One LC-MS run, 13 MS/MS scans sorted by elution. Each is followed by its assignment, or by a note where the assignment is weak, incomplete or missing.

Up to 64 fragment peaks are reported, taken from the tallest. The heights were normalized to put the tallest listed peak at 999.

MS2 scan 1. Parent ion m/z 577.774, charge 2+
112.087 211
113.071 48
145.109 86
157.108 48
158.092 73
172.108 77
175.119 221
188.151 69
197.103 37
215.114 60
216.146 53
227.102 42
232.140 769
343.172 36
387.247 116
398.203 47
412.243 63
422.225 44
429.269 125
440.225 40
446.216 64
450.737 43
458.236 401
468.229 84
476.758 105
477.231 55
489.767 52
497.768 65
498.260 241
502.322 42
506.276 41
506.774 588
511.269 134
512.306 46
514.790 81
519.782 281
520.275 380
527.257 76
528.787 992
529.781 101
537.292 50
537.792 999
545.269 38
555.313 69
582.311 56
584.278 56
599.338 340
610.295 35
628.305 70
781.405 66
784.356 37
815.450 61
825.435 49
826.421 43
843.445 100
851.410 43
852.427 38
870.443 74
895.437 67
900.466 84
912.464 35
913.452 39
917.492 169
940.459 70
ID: [+144.1021]-AGRTS[+79.9663]PEGR [fairly high] or [+144.1021]-AGRT[+79.9663]SPEGR [very low]
Share of listed intensity explained: 43%; From protein: Protein bicaudal D homolog 2 (Bicd2, Q921C5); Observed mass: 1153.533 Da
Identified fragments for the leading candidate: 175.119 = y_1 | 232.140 = y_2 | 458.236 = y_4 | 216.146 = b_1 | 429.269 = b_3 | 157.108 = y_1-18 | 158.092 = y_1-17 | 215.114 = y_2-17 | 343.172 = y_3-18 | 440.225 = y_4-18 | 527.257 = y_5-98 | 628.305 = y_6-98 | 412.243 = b_3-17 | 512.306 = b_4-18 | 599.338 = b_5-98 | 825.435 = b_7-98 | 188.151 = a_1 | 528.787 = p-98^2 | 112.087 = immonium R-17 | 145.109 = cleaved tag

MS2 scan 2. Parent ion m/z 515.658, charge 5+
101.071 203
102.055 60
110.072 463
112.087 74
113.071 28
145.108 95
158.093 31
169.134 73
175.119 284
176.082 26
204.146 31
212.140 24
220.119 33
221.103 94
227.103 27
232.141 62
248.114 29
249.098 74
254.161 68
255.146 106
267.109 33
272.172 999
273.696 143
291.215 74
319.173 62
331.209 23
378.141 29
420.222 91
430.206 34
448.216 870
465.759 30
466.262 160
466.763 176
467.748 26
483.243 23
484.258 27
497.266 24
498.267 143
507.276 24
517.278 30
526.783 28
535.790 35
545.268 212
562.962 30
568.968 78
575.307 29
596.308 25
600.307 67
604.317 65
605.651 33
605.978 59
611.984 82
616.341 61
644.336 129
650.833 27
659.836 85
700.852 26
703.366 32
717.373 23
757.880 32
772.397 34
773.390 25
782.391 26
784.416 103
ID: [+144.1021]-SSEPVQHEENIRK[+144.1021]SS[+79.9663]PEPR [medium] or [+144.1021]-SSEPVQHEENIRK[+144.1021]S[+79.9663]SPEPR [very low]
From protein: Tight junction protein 2 (Tjp2, Q9Z0U1); Observed mass: 2573.254 Da
Identified fragments for the leading candidate: 175.119 = y_1 | 272.172 = y_2 | 498.267 = y_4 | 232.141 = b_1 | 319.173 = b_2 | 448.216 = b_3 | 545.268 = b_4 | 644.336 = b_5 | 772.397 = b_6 | 158.093 = y_1-17 | 254.161 = y_2-18 | 255.146 = y_2-17 | 784.416 = y_12-98^2 | 430.206 = b_3-18 | 204.146 = a_1 | 420.222 = a_3 | 616.341 = a_5 | 227.103 = internal EP | 249.098 = internal HE-18 | 267.109 = internal HE | 101.071 = immonium Q | 102.055 = immonium E | 110.072 = immonium H | 112.087 = immonium R-17 | 145.108 = cleaved tag

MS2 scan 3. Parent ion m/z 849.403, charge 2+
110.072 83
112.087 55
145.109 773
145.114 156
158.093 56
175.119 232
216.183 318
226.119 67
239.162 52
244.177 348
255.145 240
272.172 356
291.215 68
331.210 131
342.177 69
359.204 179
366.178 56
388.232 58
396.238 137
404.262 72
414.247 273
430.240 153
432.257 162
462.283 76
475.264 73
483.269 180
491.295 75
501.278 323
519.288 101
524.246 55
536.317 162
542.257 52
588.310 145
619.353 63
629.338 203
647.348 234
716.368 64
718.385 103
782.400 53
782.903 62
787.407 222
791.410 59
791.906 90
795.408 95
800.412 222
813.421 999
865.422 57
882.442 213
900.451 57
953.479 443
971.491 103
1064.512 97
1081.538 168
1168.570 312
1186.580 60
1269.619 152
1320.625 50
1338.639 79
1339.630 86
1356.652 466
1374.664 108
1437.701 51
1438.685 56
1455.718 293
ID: [+144.1021]-VSTSQAS[+79.9663]PQSAASPR [high]
Share of listed intensity explained: 78%; From protein: RB1-inducible coiled-coil protein 1 (Rb1cc1, Q9ESK9); Observed mass: 1696.791 Da
Identified fragments: 175.119 = y_1 | 272.172 = y_2 | 359.204 = y_3 | 430.240 = y_4 | 501.278 = y_5 | 588.310 = y_6 | 716.368 = y_7 | 813.421 = y_8 | 244.177 = b_1 | 331.210 = b_2 | 432.257 = b_3 | 519.288 = b_4 | 647.348 = b_5 | 718.385 = b_6 | 158.093 = y_1-17 | 255.145 = y_2-17 | 342.177 = y_3-17 | 483.269 = y_5-18 | 795.408 = y_8-18 | 882.442 = y_9-98 | 953.479 = y_10-98 | 1081.538 = y_11-98 | 1168.570 = y_12-98 | 1269.619 = y_13-98 | 1356.652 = y_14-98 | 414.247 = b_3-18 | 629.338 = b_5-18 | 787.407 = b_7-98 | 216.183 = a_1 | 404.262 = a_3 | 491.295 = a_4 | 619.353 = a_5 | 800.412 = p-98^2 | 226.119 = internal PQ | 542.257 = internal PQSAAS | 112.087 = immonium R-17 | 145.109 = cleaved tag

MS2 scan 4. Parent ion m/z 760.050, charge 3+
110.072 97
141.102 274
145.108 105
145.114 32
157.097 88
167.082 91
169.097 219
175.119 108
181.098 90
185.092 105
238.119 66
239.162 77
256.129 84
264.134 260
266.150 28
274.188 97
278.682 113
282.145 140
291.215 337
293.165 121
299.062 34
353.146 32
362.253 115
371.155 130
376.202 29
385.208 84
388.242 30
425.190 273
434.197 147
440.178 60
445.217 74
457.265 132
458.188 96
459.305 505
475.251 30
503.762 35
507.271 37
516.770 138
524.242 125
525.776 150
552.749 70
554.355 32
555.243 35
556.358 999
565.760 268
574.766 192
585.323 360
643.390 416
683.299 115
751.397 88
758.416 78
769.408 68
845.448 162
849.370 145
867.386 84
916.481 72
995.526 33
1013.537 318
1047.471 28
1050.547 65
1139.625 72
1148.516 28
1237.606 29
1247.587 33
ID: [+144.1021]-RSS[+79.9663]QPSPTTVPASDSPPAK[+144.1021] [fairly high] or [+144.1021]-RS[+79.9663]SQPSPTTVPASDSPPAK[+144.1021] [very low]
Share of listed intensity explained: 81%; From protein: MAP7 domain-containing protein 1 (Map7d1, A2AJI0); Observed mass: 2277.128 Da
Identified fragments for the leading candidate: 291.215 = y_1 | 362.253 = y_2 | 459.305 = y_3 | 556.358 = y_4 | 278.682 = y_4^2 | 643.390 = y_5 | 758.416 = y_6 | 845.448 = y_7 | 916.481 = y_8 | 1013.537 = y_9 | 507.271 = y_9^2 | 388.242 = b_2 | 555.243 = b_3 | 683.299 = b_4 | 867.386 = b_6 | 434.197 = b_6^2 | 274.188 = y_1-17 | 995.526 = y_9-18 | 457.265 = b_3-98 | 585.323 = b_4-98 | 293.165 = b_4-98^2 | 769.408 = b_6-98 | 849.370 = b_6-18 | 385.208 = b_6-98^2 | 425.190 = b_6-18^2 | 1047.471 = b_8-18 | 524.242 = b_8-18^2 | 1148.516 = b_9-18 | 574.766 = b_9-18^2 | 1247.587 = b_10-18 | 141.102 = internal PA-28 | 157.097 = internal PS-28 | 167.082 = internal PS-18 | 169.097 = internal PA | 185.092 = internal PS | 238.119 = internal PAS-18 | 256.129 = internal PAS | 264.134 = internal PSP-18 | 266.150 = internal PPA | 282.145 = internal PSP | 371.155 = internal PASD | 458.188 = internal PASDS | 145.108 = cleaved tag

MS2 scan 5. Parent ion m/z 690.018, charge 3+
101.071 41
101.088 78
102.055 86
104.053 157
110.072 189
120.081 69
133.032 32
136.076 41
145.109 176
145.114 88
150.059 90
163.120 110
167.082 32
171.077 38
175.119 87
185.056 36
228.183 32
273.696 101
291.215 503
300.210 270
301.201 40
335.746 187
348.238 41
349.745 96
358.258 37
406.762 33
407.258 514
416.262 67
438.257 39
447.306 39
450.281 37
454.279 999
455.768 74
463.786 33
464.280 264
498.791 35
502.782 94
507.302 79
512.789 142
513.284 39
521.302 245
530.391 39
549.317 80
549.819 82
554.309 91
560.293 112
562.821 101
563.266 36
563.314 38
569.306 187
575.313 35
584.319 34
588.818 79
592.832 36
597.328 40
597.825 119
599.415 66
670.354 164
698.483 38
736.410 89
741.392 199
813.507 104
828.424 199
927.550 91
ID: [+144.1021]-K[+144.1021]LS[+79.9663]VDNNTSATDYK[+144.1021] [high]
Share of listed intensity explained: 56%; From protein: Supervillin (Svil, Q8K4L3); Observed mass: 2067.032 Da
Identified fragments: 291.215 = y_1 | 454.279 = y_2 | 569.306 = y_3 | 670.354 = y_4 | 741.392 = y_5 | 828.424 = y_6 | 530.391 = b_2 | 599.415 = b_3-98 | 300.210 = b_3-98^2 | 698.483 = b_4-98 | 349.745 = b_4-98^2 | 813.507 = b_5-98 | 407.258 = b_5-98^2 | 927.550 = b_6-98 | 464.280 = b_6-98^2 | 521.302 = b_7-98^2 | 136.076 = immonium Y | 145.109 = cleaved tag

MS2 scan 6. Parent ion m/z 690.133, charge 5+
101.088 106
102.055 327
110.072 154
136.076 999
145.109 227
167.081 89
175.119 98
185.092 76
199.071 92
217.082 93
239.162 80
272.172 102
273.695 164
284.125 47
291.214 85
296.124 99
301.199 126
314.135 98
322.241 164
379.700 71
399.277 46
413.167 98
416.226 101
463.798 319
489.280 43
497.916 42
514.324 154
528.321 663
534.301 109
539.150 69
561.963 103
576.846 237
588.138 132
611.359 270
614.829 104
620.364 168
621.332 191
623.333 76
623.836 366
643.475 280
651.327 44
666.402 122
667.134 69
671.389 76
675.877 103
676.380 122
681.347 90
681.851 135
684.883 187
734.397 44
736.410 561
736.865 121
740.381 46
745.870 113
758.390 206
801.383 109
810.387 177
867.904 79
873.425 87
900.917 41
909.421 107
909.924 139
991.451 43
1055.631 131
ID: [+144.1021]-LLK[+144.1021]PGEEPSEYT[+79.9663]DEEDTK[+144.1021]DHSK[+144.1021]QD [low] or [+144.1021]-LLK[+144.1021]PGEEPSEY[+79.9663]TDEEDTK[+144.1021]DHSK[+144.1021]QD [very low] or [+144.1021]-LLK[+144.1021]PGEEPS[+79.9663]EYTDEEDTK[+144.1021]DHSK[+144.1021]QD [very low]
From protein: Membrane-associated progesterone receptor component 2 (Pgrmc2, Q80UU9); Observed mass: 3445.629 Da
Identified fragments for the leading candidate: 534.301 = y_3 | 621.332 = y_4 | 758.390 = y_5 | 379.700 = y_5^2 | 873.425 = y_6 | 623.836 = y_8^2 | 416.226 = y_8^3 | 681.347 = y_9^2 | 745.870 = y_10^2 | 810.387 = y_11^2 | 867.904 = y_12^2 | 643.475 = b_3 | 322.241 = b_3^2 | 399.277 = b_5^2 | 463.798 = b_6^2 | 1055.631 = b_7 | 528.321 = b_7^2 | 576.846 = b_8^2 | 620.364 = b_9^2 | 684.883 = b_10^2 | 740.381 = y_5-18 | 614.829 = y_8-18^2 | 736.865 = y_10-18^2 | 801.383 = y_11-18^2 | 909.421 = y_13-98^2 | 611.359 = b_9-18^2 | 675.877 = b_10-18^2 | 167.081 = internal PS-18 | 185.092 = internal PS | 199.071 = internal SE-18 | 217.082 = internal SE | 284.125 = internal PGE | 296.124 = internal EPS-18 | 314.135 = internal EPS | 413.167 = internal PGEE | 489.280 = internal DTK[+144.1021] | 102.055 = immonium E | 110.072 = immonium H | 136.076 = immonium Y | 145.109 = cleaved tag | 676.380 = b_10-18^2 iso1 | 681.851 = y_9^2 iso1 | 909.924 = y_13-98^2 iso1

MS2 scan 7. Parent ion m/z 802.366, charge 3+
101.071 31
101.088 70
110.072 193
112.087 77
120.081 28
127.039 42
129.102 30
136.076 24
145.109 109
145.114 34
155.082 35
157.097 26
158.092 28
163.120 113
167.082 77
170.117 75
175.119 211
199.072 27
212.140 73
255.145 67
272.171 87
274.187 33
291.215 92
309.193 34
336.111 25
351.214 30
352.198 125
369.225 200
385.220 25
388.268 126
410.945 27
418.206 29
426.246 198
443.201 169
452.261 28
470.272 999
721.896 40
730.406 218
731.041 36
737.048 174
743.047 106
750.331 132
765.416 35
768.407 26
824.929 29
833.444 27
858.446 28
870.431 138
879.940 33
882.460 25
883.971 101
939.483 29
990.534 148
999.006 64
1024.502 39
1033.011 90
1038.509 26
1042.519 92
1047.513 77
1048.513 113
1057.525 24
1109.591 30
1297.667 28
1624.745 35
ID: [+144.1021]-S[+79.9663]GGDTHS[+79.9663]PPRGLGPSIDTPPR [high]
Share of listed intensity explained: 51%; From protein: SLIT-ROBO Rho GTPase-activating protein 3 (Srgap3, Q812A2); Observed mass: 2404.076 Da
Identified fragments: 175.119 = y_1 | 272.171 = y_2 | 369.225 = y_3 | 470.272 = y_4 | 882.460 = y_8 | 939.483 = y_9 | 1109.591 = y_11 | 730.406 = y_14^2 | 158.092 = y_1-17 | 255.145 = y_2-17 | 351.214 = y_3-18 | 352.198 = y_3-17 | 452.261 = y_4-18 | 721.896 = y_14-17^2 | 833.444 = y_16-98^2 | 883.971 = y_17-98^2 | 443.201 = b_4-98 | 155.082 = internal GP | 110.072 = immonium H | 112.087 = immonium R-17 | 145.109 = cleaved tag

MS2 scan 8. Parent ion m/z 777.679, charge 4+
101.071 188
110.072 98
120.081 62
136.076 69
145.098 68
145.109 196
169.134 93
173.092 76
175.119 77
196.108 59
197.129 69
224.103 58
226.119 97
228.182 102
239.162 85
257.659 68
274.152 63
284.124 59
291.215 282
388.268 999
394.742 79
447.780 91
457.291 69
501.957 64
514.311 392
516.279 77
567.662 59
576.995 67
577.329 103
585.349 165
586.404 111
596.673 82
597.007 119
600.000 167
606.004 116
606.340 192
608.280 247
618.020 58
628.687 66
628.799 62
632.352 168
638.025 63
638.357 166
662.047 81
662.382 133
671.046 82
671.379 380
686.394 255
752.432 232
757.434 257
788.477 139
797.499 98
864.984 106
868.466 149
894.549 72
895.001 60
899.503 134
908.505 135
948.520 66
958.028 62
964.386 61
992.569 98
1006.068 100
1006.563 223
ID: [+144.1021]-ELEK[+144.1021]PMQSK[+144.1021]PQSPVIQATAGS[+79.9663]PK[+144.1021] [fairly high]
Share of listed intensity explained: 66%; From protein: Brefeldin A-inhibited guanine nucleotide-exchange protein 2 (Arfgef2, A2A5R2); Observed mass: 3106.687 Da
Identified fragments: 291.215 = y_1 | 388.268 = y_2 | 274.152 = b_1 | 516.279 = b_3 | 788.477 = b_4 | 394.742 = b_4^2 | 752.432 = b_9^2 | 501.957 = b_9^3 | 864.984 = b_11^2 | 576.995 = b_11^3 | 908.505 = b_12^2 | 606.004 = b_12^3 | 638.357 = b_13^3 | 1006.563 = b_14^2 | 671.379 = b_14^3 | 457.291 = y_3-98 | 514.311 = y_4-98 | 257.659 = y_4-98^2 | 585.349 = y_5-98 | 686.394 = y_6-98 | 757.434 = y_7-98 | 899.503 = b_12-18^2 | 948.520 = b_13-17^2 | 145.098 = internal AT-28 | 169.134 = internal PV-28 | 173.092 = internal AT | 197.129 = internal PV | 226.119 = internal PQ | 101.071 = immonium Q | 145.109 = cleaved tag | 577.329 = b_11^3 iso1 | 606.340 = b_12^3 iso1

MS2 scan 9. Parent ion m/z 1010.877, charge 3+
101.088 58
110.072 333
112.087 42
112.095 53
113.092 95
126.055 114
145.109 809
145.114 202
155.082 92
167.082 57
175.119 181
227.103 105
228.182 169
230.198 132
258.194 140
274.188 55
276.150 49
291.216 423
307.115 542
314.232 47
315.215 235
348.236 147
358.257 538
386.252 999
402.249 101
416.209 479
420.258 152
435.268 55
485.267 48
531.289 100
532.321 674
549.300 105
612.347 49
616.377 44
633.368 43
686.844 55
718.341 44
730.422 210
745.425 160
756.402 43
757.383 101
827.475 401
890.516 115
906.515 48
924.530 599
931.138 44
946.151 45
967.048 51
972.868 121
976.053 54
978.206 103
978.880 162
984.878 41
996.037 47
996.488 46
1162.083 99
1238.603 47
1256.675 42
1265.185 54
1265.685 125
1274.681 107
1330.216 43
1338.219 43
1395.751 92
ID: [+144.1021]-LGAPENS[+79.9663]GISTLERGQK[+144.1021]PPPTPSGK[+144.1021] [fairly high] or [+144.1021]-LGAPENSGIS[+79.9663]TLERGQK[+144.1021]PPPTPSGK[+144.1021] [very low]
Share of listed intensity explained: 57%; From protein: FERM, ARHGEF and pleckstrin domain-containing protein 1 (Farp1, F8VPU2); Observed mass: 3029.609 Da
Identified fragments for the leading candidate: 291.216 = y_1 | 348.236 = y_2 | 435.268 = y_3 | 532.321 = y_4 | 633.368 = y_5 | 730.422 = y_6 | 827.475 = y_7 | 924.530 = y_8 | 890.516 = y_14^2 | 258.194 = b_1 | 315.215 = b_2 | 386.252 = b_3 | 612.347 = b_5 | 274.188 = y_1-17 | 906.515 = y_8-18 | 976.053 = y_16-17^2 | 1338.219 = y_24-98^2 | 230.198 = a_1 | 358.257 = a_3 | 978.206 = p-98^3 | 227.103 = internal PE | 112.087 = immonium R-17 | 145.109 = cleaved tag

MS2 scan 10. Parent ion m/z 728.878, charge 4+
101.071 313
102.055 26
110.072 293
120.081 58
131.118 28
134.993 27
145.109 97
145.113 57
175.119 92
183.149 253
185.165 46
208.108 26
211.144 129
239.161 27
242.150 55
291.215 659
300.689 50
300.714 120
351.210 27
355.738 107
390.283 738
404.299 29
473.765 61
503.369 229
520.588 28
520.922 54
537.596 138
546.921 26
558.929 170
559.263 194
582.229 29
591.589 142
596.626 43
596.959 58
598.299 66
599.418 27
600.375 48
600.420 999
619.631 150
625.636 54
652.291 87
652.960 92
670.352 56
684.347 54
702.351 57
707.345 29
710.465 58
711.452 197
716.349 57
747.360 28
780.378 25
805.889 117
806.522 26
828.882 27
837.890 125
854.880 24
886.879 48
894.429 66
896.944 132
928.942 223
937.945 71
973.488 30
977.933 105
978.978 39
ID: [+144.1021]-NK[+144.1021]S[+79.9663]TSSAM[+15.9949]GGSHQDLSVIQPIVK[+144.1021] [fairly high]
Share of listed intensity explained: 66%; From protein: Rab-3A-interacting protein (Rab3ip, Q68EF0); Observed mass: 2911.483 Da
Identified fragments: 291.215 = y_1 | 390.283 = y_2 | 503.369 = y_3 | 600.420 = y_4 | 300.714 = y_4^2 | 886.879 = b_14^2 | 591.589 = b_14^3 | 711.452 = y_5-17 | 600.375 = b_3-98 | 300.689 = b_3-98^2 | 351.210 = b_4-98^2 | 473.765 = b_7-98^2 | 716.349 = b_12-98^2 | 780.378 = b_13-98^2 | 837.890 = b_14-98^2 | 894.429 = b_15-98^2 | 937.945 = b_16-98^2 | 977.933 = b_16-18^2 | 670.352 = a_3 | 183.149 = internal PI-28 | 211.144 = internal PI | 242.150 = internal IQ | 101.071 = immonium Q | 110.072 = immonium H | 145.109 = cleaved tag

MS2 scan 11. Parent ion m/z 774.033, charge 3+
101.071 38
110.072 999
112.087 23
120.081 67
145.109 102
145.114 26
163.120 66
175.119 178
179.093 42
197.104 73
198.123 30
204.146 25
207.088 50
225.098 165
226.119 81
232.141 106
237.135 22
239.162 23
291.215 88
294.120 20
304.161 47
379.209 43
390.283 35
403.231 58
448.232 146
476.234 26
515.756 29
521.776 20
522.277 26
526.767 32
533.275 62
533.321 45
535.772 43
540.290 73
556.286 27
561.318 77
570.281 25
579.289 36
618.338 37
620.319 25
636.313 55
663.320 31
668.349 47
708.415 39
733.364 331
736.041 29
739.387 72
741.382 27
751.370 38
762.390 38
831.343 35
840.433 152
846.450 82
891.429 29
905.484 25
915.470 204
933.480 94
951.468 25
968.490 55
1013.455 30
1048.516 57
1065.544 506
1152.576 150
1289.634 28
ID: [+144.1021]-SFS[+79.9663]LGDLSHSPQTAQHVER [high]
Share of listed intensity explained: 82%; From protein: Coiled-coil domain-containing protein 177 (Ccdc177, Q3UHB8); Observed mass: 2319.077 Da
Identified fragments: 175.119 = y_1 | 304.161 = y_2 | 403.231 = y_3 | 540.290 = y_4 | 668.349 = y_5 | 739.387 = y_6 | 840.433 = y_7 | 968.490 = y_8 | 1065.544 = y_9 | 533.275 = y_9^2 | 1152.576 = y_10 | 1289.634 = y_11 | 232.141 = b_1 | 379.209 = b_2 | 831.343 = b_6 | 522.277 = y_4-18 | 951.468 = y_8-17 | 476.234 = y_8-17^2 | 1048.516 = y_9-17 | 636.313 = y_11-18^2 | 448.232 = b_3-98 | 561.318 = b_4-98 | 618.338 = b_5-98 | 733.364 = b_6-98 | 846.450 = b_7-98 | 933.480 = b_8-98 | 1013.455 = b_8-18 | 535.772 = b_9-98^2 | 579.289 = b_10-98^2 | 204.146 = a_1 | 197.104 = internal SH-28 | 198.123 = internal PQ-28 | 207.088 = internal SH-18 | 225.098 = internal SH | 226.119 = internal PQ | 237.135 = internal HV | 663.320 = internal PQTAQH | 101.071 = immonium Q | 110.072 = immonium H | 112.087 = immonium R-17 | 120.081 = immonium F | 145.109 = cleaved tag

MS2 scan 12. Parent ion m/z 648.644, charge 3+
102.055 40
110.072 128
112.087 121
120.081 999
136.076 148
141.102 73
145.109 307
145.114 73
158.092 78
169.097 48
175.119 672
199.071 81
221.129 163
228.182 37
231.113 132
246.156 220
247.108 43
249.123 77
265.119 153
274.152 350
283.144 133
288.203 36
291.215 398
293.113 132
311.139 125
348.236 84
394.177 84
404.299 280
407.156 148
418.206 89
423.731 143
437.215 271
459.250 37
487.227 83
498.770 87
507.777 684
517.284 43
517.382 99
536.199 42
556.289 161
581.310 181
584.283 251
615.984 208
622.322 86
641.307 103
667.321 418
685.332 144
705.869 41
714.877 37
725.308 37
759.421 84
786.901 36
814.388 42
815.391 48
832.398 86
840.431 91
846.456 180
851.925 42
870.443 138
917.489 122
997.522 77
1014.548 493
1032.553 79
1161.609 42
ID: [+144.1021]-EYFTFPASK[+144.1021]S[+79.9663]QDR [high]
Share of listed intensity explained: 74%; From protein: Afadin (Afdn, Q9QZQ1); Observed mass: 1942.910 Da
Identified fragments: 175.119 = y_1 | 418.206 = y_3 | 274.152 = b_1 | 437.215 = b_2 | 584.283 = b_3 | 685.332 = b_4 | 832.398 = b_5 | 158.092 = y_1-17 | 487.227 = y_4-98 | 759.421 = y_5-98 | 846.456 = y_6-98 | 423.731 = y_6-98^2 | 917.489 = y_7-98 | 459.250 = y_7-98^2 | 1014.548 = y_8-98 | 507.777 = y_8-98^2 | 1161.609 = y_9-98 | 581.310 = y_9-98^2 | 786.901 = y_12-98^2 | 667.321 = b_4-18 | 814.388 = b_5-18 | 714.877 = b_10-98^2 | 246.156 = a_1 | 556.289 = a_3 | 615.984 = p-98^3 | 141.102 = internal PA-28 | 169.097 = internal PA | 221.129 = internal FT-28 | 231.113 = internal FT-18 | 249.123 = internal FT | 283.144 = internal YF-28 | 311.139 = internal YF | 102.055 = immonium E | 112.087 = immonium R-17 | 120.081 = immonium F | 136.076 = immonium Y | 145.109 = cleaved tag

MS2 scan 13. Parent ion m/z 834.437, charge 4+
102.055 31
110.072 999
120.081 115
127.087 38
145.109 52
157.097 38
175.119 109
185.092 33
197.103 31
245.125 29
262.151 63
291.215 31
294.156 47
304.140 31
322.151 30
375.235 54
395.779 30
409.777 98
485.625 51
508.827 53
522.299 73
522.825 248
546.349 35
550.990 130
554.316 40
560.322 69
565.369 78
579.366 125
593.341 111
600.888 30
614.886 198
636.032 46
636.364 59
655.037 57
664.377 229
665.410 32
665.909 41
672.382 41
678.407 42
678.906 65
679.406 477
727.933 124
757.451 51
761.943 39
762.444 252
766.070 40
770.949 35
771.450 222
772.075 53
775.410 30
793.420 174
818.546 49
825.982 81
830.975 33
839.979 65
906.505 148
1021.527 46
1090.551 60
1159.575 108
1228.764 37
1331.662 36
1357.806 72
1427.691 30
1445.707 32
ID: [+144.1021]-K[+144.1021]EK[+144.1021]PELAEPSHLNGPSS[+79.9663]DLEAAFLSR [fairly high] or [+144.1021]-K[+144.1021]EK[+144.1021]PELAEPSHLNGPS[+79.9663]SDLEAAFLSR [very low]
Share of listed intensity explained: 81%; From protein: Serine/threonine-protein kinase WNK1 (Wnk1, P83741); Observed mass: 3333.719 Da
Identified fragments for the leading candidate: 175.119 = y_1 | 262.151 = y_2 | 375.235 = y_3 | 522.299 = y_4 | 593.341 = y_5 | 664.377 = y_6 | 793.420 = y_7 | 906.505 = y_8 | 1021.527 = y_9 | 546.349 = b_2 | 818.546 = b_3 | 409.777 = b_3^2 | 522.825 = b_5^2 | 579.366 = b_6^2 | 1228.764 = b_7 | 614.886 = b_7^2 | 1357.806 = b_8 | 679.406 = b_8^2 | 727.933 = b_9^2 | 485.625 = b_9^3 | 771.450 = b_10^2 | 839.979 = b_11^2 | 560.322 = b_11^3 | 636.032 = b_13^3 | 655.037 = b_14^3 | 245.125 = y_2-17 | 775.410 = y_7-18 | 1090.551 = y_10-98 | 1331.662 = y_13-98 | 1445.707 = y_14-98 | 762.444 = b_10-18^2 | 830.975 = b_11-18^2 | 157.097 = internal PS-28 | 185.092 = internal PS | 304.140 = internal PSH-18 | 322.151 = internal PSH | 102.055 = immonium E | 110.072 = immonium H | 120.081 = immonium F | 145.109 = cleaved tag | 636.364 = b_13^3 iso1

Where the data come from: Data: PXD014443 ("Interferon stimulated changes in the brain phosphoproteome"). Species sampled: Mus musculus. Recorded for this sample: material: primary astrocytes; extract: singly phosphorylated peptides; fraction: 2. The proteins had been digested by trypsin. Measured on Q Exactive.